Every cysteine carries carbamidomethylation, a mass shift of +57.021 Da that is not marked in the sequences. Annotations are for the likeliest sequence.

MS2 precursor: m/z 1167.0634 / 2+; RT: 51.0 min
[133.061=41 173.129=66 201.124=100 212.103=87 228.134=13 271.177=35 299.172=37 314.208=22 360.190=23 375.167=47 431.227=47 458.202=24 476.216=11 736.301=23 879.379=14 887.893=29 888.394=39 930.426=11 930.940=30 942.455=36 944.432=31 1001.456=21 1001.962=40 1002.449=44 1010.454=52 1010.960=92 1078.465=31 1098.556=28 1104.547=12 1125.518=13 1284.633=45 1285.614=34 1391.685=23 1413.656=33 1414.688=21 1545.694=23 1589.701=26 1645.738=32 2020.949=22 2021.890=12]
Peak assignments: y1 +N (133.061); y4 +GGL (360.190); y5 +A (431.227); y10 (942.455); y11 +R (1098.556); y13 +GE (1284.633); y14 +E (1413.656); y16 +TM (1645.738); y19^2 +PNY (1010.454); b2 +SL (201.124); b3 +L (314.208); b12 (1391.685); y2-18 (228.134); y19-18^2 (1001.456); y19-17^2 (1001.962); a2 (173.129); int(PN) (212.103); int(AGGL) (299.172); int(PNY) (375.167); int(PNYT) (476.216); int(PNYTME) (736.301); y19^2 13C (1010.960)
Top hit: SLLPNYTMEGERPEEGVAGGLN, probability 0.90
Mods: none
Molecular formula: C99H157N27O36S
Precursor mass error: +5.0 ppm
Matched intensity: 67%
Bonds covered: 10 of 21
Source protein: Ribosome quality control complex subunit TCF25 (TCF25, Q9BQ70)
Residues: 616-637
Precursor neutral mass: 2332.112 Da
Residues the ladder does not order: S1-L2, P4-Y6, T7-M8, G10-E11, P13-V17, G19-L21

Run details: Sampled organism(s): Homo sapiens. Fragmentation was done with HCD.